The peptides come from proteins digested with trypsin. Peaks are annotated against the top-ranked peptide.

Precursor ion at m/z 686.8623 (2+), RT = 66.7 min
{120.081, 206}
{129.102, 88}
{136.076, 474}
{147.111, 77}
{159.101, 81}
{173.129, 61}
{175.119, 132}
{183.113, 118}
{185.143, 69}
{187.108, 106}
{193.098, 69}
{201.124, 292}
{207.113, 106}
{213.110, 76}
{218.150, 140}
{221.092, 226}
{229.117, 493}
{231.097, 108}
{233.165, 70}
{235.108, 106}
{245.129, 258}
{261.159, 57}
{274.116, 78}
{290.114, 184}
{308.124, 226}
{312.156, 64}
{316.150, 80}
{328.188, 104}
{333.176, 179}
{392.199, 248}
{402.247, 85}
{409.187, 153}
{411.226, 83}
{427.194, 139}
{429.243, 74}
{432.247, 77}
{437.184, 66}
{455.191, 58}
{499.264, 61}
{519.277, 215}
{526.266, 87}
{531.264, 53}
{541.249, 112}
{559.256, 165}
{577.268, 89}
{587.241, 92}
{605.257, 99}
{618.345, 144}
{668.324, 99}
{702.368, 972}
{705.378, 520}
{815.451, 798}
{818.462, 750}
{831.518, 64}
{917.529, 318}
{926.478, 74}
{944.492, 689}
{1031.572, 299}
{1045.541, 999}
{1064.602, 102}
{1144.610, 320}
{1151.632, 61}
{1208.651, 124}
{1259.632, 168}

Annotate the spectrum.
175.12: y1 +R; 402.25: y3 +NL; 702.37: y5 +WN; 815.45: y6 +L; 944.49: y7 +E; 1045.54: y8 +T; 1144.61: y9 +V; 1259.63: y10 +D; 229.12: b2 +LD; 328.19: b3 +V; 499.26: y4-17; 926.48: y7-18; 411.23: b4-18; 201.12: a2; 231.10: internal-TE; 316.15: internal-DVT

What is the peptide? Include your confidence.
LDVTELWNNLR (0.99)

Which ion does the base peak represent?
You are looking at y8 at m/z 1045.541, which corresponds to the last 8 residues (TELWNNLR), charge 1+.